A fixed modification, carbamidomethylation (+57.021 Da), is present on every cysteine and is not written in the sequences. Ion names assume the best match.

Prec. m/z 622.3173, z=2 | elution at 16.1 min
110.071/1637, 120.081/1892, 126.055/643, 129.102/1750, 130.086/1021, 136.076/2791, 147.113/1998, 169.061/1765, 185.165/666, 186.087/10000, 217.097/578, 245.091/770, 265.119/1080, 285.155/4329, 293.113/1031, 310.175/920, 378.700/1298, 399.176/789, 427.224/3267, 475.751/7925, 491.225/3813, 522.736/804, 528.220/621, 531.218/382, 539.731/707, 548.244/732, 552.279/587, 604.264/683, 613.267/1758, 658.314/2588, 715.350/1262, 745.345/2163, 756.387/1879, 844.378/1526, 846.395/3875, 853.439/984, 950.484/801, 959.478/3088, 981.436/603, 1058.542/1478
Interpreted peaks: 147.113 (y1 +K) | 658.314 (y6) | 745.345 (y7 +S) | 846.395 (y8 +T) | 959.478 (y9 +L) | 1058.542 (y10 +V) | 186.087 (b2 +GQ) | 285.155 (b3 +V) | 129.102 (y1-H2O) | 130.086 (y1-NH3) | 169.061 (b2-NH3)
Match: GQVLTSPNGQDK - 0.99
Precursor mass error: -0.3 ppm
Intensity explained: 45%
Bond coverage: 6 of 11
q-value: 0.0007
Source protein: Succinate dehydrogenase [ubiquinone] flavoprotein subunit, mitochondrial (PSYICH_LOCUS6849, A0A9P0CTY8)
Measured neutral mass: 1242.620 Da
Order not shown by the fragments: G1-Q2, P7-D11

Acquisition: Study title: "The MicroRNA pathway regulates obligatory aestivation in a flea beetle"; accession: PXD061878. The biological material was derived from Psylliodes chrysocephalus. The peptides result from digestion with trypsin. Run on Q Exactive, fragmented with HCD.